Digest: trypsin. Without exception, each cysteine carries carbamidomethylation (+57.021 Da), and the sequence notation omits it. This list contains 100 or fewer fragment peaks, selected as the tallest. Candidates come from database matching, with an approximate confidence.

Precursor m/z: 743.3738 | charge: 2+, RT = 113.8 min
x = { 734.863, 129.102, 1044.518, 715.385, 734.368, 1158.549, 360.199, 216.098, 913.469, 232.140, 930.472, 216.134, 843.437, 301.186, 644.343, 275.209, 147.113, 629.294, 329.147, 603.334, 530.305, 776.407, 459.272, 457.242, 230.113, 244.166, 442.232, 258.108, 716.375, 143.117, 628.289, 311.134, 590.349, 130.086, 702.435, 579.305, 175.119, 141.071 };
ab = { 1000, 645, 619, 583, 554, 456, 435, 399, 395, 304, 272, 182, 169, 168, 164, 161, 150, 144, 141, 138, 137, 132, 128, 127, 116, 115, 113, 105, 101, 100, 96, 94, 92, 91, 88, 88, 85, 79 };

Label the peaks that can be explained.
147.113 (y1+), 275.209 (y2+), 590.349 (y5+), 776.407 (y7+), 913.469 (y8+), 457.242 (y8++), 1044.518 (y9+), 579.305 (y10++), 258.108 (b2+), 329.147 (b3+), 442.232 (b4+), 129.102 (y1-H2O+), 130.086 (y1-NH3+), 311.134 (b3-H2O+), 230.113 (a2+), 734.368 (precursor-H2O++), 734.863 (precursor-NH3++), 216.134 (internal SK)

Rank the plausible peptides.
QEALMHADEVSKK (confidence 99%)

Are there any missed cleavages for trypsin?
Yes; the enzyme missed 1, after K12.